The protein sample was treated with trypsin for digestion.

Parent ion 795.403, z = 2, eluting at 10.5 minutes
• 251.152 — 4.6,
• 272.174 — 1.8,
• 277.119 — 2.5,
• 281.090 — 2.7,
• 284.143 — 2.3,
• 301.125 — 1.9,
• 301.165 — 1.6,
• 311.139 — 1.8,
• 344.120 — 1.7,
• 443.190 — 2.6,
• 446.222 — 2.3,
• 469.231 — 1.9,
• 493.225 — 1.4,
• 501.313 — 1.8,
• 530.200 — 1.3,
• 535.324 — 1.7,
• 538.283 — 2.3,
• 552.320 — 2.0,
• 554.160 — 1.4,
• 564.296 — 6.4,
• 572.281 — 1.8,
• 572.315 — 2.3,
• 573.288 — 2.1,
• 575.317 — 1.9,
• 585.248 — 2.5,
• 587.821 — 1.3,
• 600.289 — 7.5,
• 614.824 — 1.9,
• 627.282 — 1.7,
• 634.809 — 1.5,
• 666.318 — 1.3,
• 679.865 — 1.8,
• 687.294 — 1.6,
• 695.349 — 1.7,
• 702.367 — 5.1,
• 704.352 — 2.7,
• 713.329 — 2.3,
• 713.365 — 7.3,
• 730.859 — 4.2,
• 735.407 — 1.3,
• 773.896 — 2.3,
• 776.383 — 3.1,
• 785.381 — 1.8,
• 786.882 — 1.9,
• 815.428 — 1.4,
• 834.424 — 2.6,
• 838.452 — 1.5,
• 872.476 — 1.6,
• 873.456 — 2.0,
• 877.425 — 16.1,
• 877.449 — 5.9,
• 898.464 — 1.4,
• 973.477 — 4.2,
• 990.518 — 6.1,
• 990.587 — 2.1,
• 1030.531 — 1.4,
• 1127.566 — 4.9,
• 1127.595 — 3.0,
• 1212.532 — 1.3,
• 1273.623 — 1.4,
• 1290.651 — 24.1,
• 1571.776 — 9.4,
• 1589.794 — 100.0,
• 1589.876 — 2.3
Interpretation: WIYHLTEGSTNLR
Probability correct: 0.99
Other contenders: nothing close
Modifications: none; Formula: C72H108N20O21; Monoisotopic mass: 1588.7998 Da; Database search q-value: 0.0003; Measured neutral mass: 1588.791 Da; Residues the ladder does not order: E7-R13
Labelled peaks: [(272.174, "a2"), (564.296, "y10++"), (572.315, "y5-H2O"), (573.288, "y5-NH3"), (600.289, "b4"), (702.367, "y12++"), (713.365, "b5"), (776.383, "y7"), (786.882, "precursor-NH3++"), (877.449, "y8"), (973.477, "y9-NH3"), (990.518, "y9"), (1127.566, "y10"), (1273.623, "y11-NH3"), (1290.651, "y11"), (1589.794, "precursor")]